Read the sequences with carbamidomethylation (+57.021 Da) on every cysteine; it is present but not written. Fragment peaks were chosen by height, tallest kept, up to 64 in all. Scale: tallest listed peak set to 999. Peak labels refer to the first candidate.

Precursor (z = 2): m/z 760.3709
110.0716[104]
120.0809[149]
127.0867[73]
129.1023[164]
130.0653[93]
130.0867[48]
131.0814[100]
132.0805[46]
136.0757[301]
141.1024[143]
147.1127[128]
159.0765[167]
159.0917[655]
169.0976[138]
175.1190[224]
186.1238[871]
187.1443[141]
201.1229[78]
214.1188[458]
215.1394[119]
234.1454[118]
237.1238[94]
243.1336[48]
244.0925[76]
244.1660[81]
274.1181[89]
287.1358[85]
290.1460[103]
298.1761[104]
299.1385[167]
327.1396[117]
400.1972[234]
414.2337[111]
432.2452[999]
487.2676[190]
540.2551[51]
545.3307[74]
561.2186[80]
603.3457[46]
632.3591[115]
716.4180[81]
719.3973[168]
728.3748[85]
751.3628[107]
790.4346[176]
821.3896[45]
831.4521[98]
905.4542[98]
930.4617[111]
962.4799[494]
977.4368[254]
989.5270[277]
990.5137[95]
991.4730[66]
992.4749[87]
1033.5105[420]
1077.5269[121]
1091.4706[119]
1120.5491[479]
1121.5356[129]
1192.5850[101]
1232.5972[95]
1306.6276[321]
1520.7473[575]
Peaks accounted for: 147.1127 [y1 +K], 234.1454 [y2 +S], 432.2452 [y4 +PT], 545.3307 [y5 +L], 632.3591 [y6 +S], 719.3973 [y7 +S], 790.4346 [y8 +A], 905.4542 [y9 +D], 962.4799 [y10 +G], 1033.5105 [y11 +A], 1120.5491 [y12 +S], 1306.6276 [y13 +W], 214.1188 [b2 +NV], 400.1972 [b3 +W], 129.1023 [y1-H2O], 130.0867 [y1-NH3], 414.2337 [y4-H2O], 540.2551 [b5-H2O], 186.1238 [a2], 751.3628 [p-H2O++], 131.0814 [int(SA-CO)], 159.0765 [int(SA)], 201.1229 [int(SL)], 244.0925 [int(AGD)], 274.1181 [int(WS)], 298.1761 [int(SLP)], 159.0917 [immonium W]
Candidate sequences:
1. NVWSAGDASSLPTSK 0.99
Elemental formula: C65H102N18O24
Bond coverage: 12 of 14
Protein's organism: Sordaria macrospora
Neutral mass: 1518.727 Da
Stretches of unproven order: N1-V2, P12-T13

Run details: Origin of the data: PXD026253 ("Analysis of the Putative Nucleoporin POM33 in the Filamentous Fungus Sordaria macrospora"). Species: Sordaria macrospora. The study asks which proteins interact with the putative nucleoporin POM33 in Sordaria macrospora, and whether it anchors the STRIPAK complex. TagRFP-T pulldowns from a POM33-TagRFP-T complemented deletion strain were compared with a free TagRFP-T control strain, with three biological replicates in two independent experiments, followed by label-free quantification. Sample conditions: material: mycelium; medium: biomalt maize medium (BMM), liquid; time: 3 days growth; extract: anti-TagRFP-T pulldown, in-gel tryptic digest. The peptides come from proteins digested with trypsin. Tandem mass spectra were obtained on Q Exactive HF. Peaks come from MaxQuant's processed lists, in which most multiply charged fragments are given as 1+.